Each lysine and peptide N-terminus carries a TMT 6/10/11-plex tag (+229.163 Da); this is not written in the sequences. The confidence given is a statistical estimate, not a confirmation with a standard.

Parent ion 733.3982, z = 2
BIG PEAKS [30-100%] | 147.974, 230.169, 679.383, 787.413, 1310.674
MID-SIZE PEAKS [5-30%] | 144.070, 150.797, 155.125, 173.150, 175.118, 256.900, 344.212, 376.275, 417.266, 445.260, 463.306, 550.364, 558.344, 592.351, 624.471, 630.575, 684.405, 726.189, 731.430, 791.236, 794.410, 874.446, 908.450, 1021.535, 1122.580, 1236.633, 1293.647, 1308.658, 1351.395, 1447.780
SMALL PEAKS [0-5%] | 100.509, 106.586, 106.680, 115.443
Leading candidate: NTLNDSESK (prob. 0.99)
Modified residues: only the fixed ones | Calculated mass: 1464.7826 Da | Error: -0.5 ppm | Matched intensity: 51% | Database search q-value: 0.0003 | Residues the ladder does not order: none
Marked peaks:
230.169 cleaved tag
344.212 b1
376.275 y1
417.266 a2
445.260 b2
463.306 y2
558.344 b3
592.351 y3
679.383 y4
787.413 b5
794.410 y5
874.446 b6
908.450 y6
1021.535 y7
1122.580 y8

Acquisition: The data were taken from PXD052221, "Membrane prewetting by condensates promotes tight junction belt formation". The sample was sourced from Canis lupus familiaris. Recorded for this sample: strain: MDCK-II. Protease for the digest: trypsin. Instrument for these spectra: Orbitrap Fusion Lumos.